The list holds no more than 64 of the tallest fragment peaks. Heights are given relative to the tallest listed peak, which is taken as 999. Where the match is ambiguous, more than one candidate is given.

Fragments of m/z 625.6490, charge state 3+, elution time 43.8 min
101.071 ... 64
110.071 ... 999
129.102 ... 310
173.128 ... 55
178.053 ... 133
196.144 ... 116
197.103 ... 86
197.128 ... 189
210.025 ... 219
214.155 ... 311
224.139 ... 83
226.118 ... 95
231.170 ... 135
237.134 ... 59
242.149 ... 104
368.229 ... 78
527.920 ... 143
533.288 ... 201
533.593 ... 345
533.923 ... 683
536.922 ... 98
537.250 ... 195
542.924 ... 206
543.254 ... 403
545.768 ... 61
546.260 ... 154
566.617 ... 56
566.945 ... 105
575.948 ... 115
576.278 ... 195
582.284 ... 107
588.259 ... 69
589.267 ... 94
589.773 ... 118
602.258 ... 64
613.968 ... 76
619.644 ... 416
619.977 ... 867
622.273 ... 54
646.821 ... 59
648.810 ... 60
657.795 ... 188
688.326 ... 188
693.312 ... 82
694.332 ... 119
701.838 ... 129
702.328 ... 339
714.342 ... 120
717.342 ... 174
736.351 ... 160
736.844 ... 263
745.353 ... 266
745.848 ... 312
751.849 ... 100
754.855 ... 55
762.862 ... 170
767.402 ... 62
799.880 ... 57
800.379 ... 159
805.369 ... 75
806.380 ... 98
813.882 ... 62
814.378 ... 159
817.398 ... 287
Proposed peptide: QLSIHEREDSPQSHVL
Confidence: high
Modifications: none; Molecular formula: C79H127N25O28; Error: -1.6 ppm; Matched intensity: 46%; Bonds covered: 6 of 15; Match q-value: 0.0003; From protein: Sodium/potassium-transporting ATPase subunit alpha-2 (ATP1A2, P50993); Residues: 487-502; Protein's organism: Homo sapiens; Precursor neutral mass: 1873.925 Da; Residues the ladder does not order: Q1-L2, S3-I4, E6-D9, S10-S13, V15-L16
Labelled peaks:
a1: 101.071
Imm-H: 110.071
a2: 214.155
b2-H2O: 224.139
internal PQ: 226.118
y2: 231.170
internal HV: 237.134
b2: 242.149
y3: 368.229
b9-H2O 2+: 545.768
b9-NH3 2+: 546.260
b10-NH3 2+: 589.773
precursor-H2O 3+: 619.644
precursor-NH3 3+: 619.977
y11 2+: 648.810
b12-H2O 2+: 701.838
b12-NH3 2+: 702.328
y12 2+: 717.342
b13-H2O 2+: 745.353
b13-NH3 2+: 745.848
y7: 767.402
b14-H2O 2+: 813.882
b14-NH3 2+: 814.378
y14 2+: 817.398

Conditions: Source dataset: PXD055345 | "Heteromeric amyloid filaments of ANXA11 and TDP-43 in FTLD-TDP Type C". Origin (species): Homo sapiens. Sample conditions: material: prefrontal cortex, sarkosyl-insoluble filament extract; clinical group: FTLD-TDP type C; extract: sarkosyl-insoluble, chymotrypsin digest; fraction: 2. Cleaved with chymotrypsin. The spectra come from Q Exactive Plus, and fragmentation was by HCD.